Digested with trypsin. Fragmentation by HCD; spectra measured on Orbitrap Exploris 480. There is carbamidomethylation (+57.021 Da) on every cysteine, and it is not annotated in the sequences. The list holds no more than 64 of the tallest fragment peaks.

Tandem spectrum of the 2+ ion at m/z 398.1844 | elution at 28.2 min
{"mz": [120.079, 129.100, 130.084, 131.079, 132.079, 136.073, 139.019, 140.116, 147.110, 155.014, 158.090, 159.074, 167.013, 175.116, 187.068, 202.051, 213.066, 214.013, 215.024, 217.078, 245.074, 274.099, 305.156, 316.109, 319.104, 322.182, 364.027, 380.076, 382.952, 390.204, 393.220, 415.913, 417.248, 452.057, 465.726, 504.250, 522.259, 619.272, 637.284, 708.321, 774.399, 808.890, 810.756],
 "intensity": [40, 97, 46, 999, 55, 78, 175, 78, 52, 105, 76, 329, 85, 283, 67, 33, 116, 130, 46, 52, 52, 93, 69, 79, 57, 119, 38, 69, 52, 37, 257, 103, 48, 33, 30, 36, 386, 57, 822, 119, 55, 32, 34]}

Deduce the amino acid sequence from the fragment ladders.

Since the precursor at m/z 398.1844 has charge 2+, its neutral mass is 794.354 Da.

y ions read from the C-terminal end; the starting point is water plus a proton (19.018):
y1 175.116: +156.098 = R
y2 322.182: +147.066 = F
y3 393.220: +71.038 = A
y4 522.259: +129.039 = E
y5 637.284: +115.025 = D
y6 708.321: +71.037 = A
How far from the last y ion to MH+? 87.04 = S

Beginning at a proton (1.007), read the b ions from the N-terminus:
b2 159.074: +158.067 = possibly A + S, or G + T (order not shown)
b3 274.099: +115.025 = D

The matched peptide reads SADEAFR and has a calculated mass of 794.356 Da.

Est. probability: 0.99
Fragment ions: 120.079 -> Imm-F, 131.079 -> a2, 158.090 -> y1-NH3, 159.074 -> b2, 175.116 -> y1, 187.068 -> int(AD), 217.078 -> int(DE-CO), 245.074 -> int(DE), 274.099 -> b3, 305.156 -> y2-NH3, 316.109 -> int(ADE), 322.182 -> y2, 393.220 -> y3, 504.250 -> y4-H2O, 522.259 -> y4, 619.272 -> y5-H2O, 637.284 -> y5, 708.321 -> y6